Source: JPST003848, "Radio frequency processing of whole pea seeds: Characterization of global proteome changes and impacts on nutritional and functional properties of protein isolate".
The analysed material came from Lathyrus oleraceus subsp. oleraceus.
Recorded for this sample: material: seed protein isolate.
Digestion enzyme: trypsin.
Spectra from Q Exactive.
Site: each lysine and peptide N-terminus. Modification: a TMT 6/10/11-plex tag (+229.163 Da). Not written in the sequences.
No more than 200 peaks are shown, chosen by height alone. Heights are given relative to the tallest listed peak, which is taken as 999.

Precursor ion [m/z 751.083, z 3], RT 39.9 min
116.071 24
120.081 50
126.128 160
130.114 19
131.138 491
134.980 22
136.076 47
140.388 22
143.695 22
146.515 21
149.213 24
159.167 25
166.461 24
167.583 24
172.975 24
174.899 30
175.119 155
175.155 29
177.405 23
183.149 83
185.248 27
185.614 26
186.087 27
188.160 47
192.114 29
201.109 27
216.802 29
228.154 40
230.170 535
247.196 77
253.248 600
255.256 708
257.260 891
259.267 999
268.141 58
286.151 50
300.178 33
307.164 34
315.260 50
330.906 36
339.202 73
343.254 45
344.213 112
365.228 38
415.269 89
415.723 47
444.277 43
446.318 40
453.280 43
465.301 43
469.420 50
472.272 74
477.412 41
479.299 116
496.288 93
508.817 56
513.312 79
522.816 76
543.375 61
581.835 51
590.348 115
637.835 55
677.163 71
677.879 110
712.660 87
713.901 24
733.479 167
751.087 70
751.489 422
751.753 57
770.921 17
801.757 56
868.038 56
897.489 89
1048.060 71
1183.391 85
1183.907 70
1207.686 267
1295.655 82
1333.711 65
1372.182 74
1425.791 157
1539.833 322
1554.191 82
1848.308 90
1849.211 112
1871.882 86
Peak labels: 175.12 y1 +R, 513.31 y4 +PLQ, 897.49 y8, 344.21 b1 +N, 472.27 b2 +Q, 415.27 b3++ +K, 479.30 b4++ +Q, 522.82 b5++ +S, 1207.69 b6 +Y, 677.88 b7++ +F, 1425.79 b8 +A, 1539.83 b9 +N, 286.15 y2-NH3, 496.29 y4-NH3, 444.28 a2, 751.09 precursor+++, 339.20 internal QPL, 120.08 immonium F, 136.08 immonium Y, 230.17 tag ion, 126.13 reporter, 131.14 reporter
Best candidate: NQKQSYFANAQPLQR (99%)
Modified residues: only the fixed ones
Calculated mass: 2250.2275 Da
Matched intensity: 33%
Neutral mass: 2250.227 Da
Residues the ladder does not order: A10-Q11, P12-Q14